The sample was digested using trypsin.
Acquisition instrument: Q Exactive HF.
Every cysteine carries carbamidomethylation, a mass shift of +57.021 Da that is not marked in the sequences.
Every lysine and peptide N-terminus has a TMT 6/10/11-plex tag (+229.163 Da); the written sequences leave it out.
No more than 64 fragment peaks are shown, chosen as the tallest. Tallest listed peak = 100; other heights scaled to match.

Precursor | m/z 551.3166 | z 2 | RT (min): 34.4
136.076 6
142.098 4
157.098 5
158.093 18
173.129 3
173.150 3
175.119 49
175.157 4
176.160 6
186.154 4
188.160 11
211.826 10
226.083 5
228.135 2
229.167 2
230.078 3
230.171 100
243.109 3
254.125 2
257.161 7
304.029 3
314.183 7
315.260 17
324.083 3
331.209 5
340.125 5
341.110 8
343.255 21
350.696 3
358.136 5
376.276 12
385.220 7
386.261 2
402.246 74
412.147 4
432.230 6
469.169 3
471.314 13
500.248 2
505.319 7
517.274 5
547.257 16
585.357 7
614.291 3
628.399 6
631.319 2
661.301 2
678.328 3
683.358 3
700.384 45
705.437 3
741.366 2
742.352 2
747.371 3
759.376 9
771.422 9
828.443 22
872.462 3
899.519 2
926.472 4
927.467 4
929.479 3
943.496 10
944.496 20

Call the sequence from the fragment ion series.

The precursor m/z of 551.3166 at charge 2+ translates to a neutral mass of 1100.619 Da.

y ladder, read from the C-terminal end, beginning with water plus a proton (19.018):
y1 175.119: +156.101 = R
y 331.209: +156.090 = possibly R, or G + V
y 402.246: +71.037 = A
y 517.274: +115.028 = D
y 631.319: +114.045 = N
y 759.376: +128.057 = Q
Remaining mass between the last y ion and MH+: 342.25 = L/I with the terminal +229.16

b-ion ladder, read starting at the N-terminus, from a single proton (1.007):
b1 343.255: +342.248 = L/I with the terminal +229.16
b2 471.314: +128.059 = Q
b3 585.357: +114.043 = N
b4 700.384: +115.027 = D
b5 771.422: +71.038 = A
b6 828.443: +57.021 = G
Step from the final b ion to the whole peptide (MH+ - H2O): 255.17 = possibly R + V

Joining the ladders at b 828.443 and y 175.119: 99.07 = V

Matched peptide: IQNDAGVR. Calculated mass: 1100.614 Da. The mass differences alone cannot distinguish L from I.

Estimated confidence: 0.99
Annotation:
mz,ion
175.119,y1
331.209,y3
402.246,y4
517.274,y5
631.319,y6
759.376,y7
343.255,b1
471.314,b2
585.357,b3
700.384,b4
771.422,b5
828.443,b6
158.093,y1-NH3
257.161,y2-NH3
314.183,y3-NH3
385.220,y4-NH3
500.248,y5-NH3
614.291,y6-NH3
741.366,y7-H2O
742.352,y7-NH3
683.358,b4-NH3
315.260,a1
157.098,internal GV
228.135,internal AGV
230.078,internal ND
243.109,internal QN
358.136,internal QND
230.171,intact tag